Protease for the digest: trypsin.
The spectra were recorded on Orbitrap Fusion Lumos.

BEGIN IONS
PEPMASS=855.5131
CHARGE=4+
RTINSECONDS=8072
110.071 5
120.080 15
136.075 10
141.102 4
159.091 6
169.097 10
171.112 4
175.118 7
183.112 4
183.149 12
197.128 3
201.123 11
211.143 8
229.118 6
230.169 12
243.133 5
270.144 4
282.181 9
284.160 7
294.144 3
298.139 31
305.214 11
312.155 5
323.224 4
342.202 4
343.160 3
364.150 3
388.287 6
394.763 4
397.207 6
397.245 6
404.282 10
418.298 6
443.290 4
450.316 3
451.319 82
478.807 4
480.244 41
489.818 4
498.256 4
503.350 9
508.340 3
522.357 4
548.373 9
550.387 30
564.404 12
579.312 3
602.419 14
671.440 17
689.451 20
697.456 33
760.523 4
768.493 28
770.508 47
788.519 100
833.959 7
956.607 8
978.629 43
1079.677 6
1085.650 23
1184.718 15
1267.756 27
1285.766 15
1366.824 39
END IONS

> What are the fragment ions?
- y1 +K(+304.21), 451.319
- y2 +V, 550.387
- y3 +F, 697.456
- y4 +A, 768.493
- y6 +PI, 978.629
- y6^2+, 489.818
- y7 +T, 1079.677
- b1 +(+304.21)-V, 404.282
- b2 +V, 503.350
- b3 +V, 602.419
- b4 +S, 689.451
- b5 +V, 788.519
- b7 +PA, 956.607
- b8 +E, 1085.650
- b9 +V, 1184.718
- b10 +T, 1285.766
- b4-H2O, 671.440
- b5-H2O, 770.508
- b11-H2O, 1366.824
- a5, 760.523
- internal PA-CO, 141.102
- internal PA, 169.097
- internal VT-H2O, 183.112
- internal PI-CO, 183.149
- internal VP, 197.128
- internal VT, 201.123
- internal PI, 211.143
- internal EV, 229.118
- internal IE, 243.133
- internal PIA, 282.181
- internal SVP, 284.160
- internal PAE, 298.139
- internal LLD, 342.202
- internal VPAE, 397.207
- internal PAEVT, 498.256
- Imm-F, 120.080
- cleaved tag, 305.214

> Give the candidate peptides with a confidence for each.
(+304.21)-VVVSVPAEVTVILLDIEGTTTPIAFVK(+304.21)
Certainty: 99%

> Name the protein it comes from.
Enolase-phosphatase E1 (Enoph1, Q8BGB7), residues 2 to 28.

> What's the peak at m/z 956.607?
The peak at m/z 956.607 is the ion b7, which here means the first 7 residues (VVVSVPA), charge 1+.